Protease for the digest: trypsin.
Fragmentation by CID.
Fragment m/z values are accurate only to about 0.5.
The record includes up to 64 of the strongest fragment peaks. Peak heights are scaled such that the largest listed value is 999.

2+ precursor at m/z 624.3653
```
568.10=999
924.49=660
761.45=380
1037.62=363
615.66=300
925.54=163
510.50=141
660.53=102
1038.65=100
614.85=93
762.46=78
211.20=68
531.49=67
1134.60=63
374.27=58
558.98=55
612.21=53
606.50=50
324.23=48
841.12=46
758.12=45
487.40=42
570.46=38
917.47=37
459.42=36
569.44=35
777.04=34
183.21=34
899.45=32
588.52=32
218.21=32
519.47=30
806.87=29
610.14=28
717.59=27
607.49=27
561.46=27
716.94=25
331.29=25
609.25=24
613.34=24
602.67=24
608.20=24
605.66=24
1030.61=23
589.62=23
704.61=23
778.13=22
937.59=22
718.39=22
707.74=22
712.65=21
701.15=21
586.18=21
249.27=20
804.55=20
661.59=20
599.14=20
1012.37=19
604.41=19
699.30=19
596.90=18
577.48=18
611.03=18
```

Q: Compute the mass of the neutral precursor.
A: 1246.716 Da, obtained as 2 × (m/z − 1.00728).

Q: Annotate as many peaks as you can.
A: 218.21: y(2) +AK; 331.29: y(3) +I; 531.49: y(5) +SI; 660.53: y(6) +E; 761.45: y(7) +T; 924.49: y(8) +Y; 1037.62: y(9) +I; 1134.60: y(10) +P; 568.10: y(10)++; 211.20: b(2) +LP; 324.23: b(3) +I; 487.40: b(4) +Y; 804.55: b(7) +TES; 917.47: b(8) +I; 1030.61: b(9) +I; 510.50: y(9)-H2O++; 699.30: b(6)-H2O; 899.45: b(8)-H2O; 183.21: a(2); 615.66: prec-H2O++; 661.59: y(6) 13C; 762.46: y(7) 13C; 925.54: y(8) 13C; 1038.65: y(9) 13C

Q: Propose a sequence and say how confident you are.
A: LPIYTESIIAK
Confidence: 0.99
Could also be: nothing close

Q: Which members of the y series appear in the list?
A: y2, y3, y5, y6, y7, y8, y9 and y10.